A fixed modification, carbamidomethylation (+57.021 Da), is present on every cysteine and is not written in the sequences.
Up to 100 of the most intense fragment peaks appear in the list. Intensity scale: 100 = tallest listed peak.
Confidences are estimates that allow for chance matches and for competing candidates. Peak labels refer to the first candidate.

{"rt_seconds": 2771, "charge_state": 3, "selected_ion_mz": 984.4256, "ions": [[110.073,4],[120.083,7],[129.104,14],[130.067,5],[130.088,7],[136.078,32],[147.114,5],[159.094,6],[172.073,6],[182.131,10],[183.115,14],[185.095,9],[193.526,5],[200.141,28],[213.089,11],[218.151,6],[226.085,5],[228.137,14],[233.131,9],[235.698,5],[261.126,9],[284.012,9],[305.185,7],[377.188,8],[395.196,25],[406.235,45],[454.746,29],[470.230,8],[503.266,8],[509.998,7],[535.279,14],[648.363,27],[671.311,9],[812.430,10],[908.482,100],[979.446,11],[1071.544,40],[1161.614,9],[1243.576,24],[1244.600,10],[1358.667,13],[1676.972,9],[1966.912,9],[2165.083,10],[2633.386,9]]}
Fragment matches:
ion	m/z
y1	147.114
y2	218.151
y3	305.185
y4	406.235
y5	535.279
y6	648.363
y8	908.482
y8²⁺	454.746
y9	1071.544
b2	228.137
y1-H2O	129.104
y1-NH3	130.088
a2	200.141
internal NG	172.073
internal YP-CO	233.131
internal YP	261.126
imm. Y	136.078
imm. W	159.094
Peptide call: QVTTEEAQTWCMENGDYPYLETSAK - 90%
Modifications: only the fixed ones
Calculated mass: 2950.2637 Da
Precursor error: -3.0 ppm
Cleavages seen: 9 of 24
Protein's organism: Homo sapiens
Neutral mass: 2950.255 Da
Stretches of unproven order: Q1-V2, T3-D16, P18-Y19

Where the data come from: The biological material was derived from Homo sapiens. Peptides were produced with trypsin as the protease. Fragmented by HCD.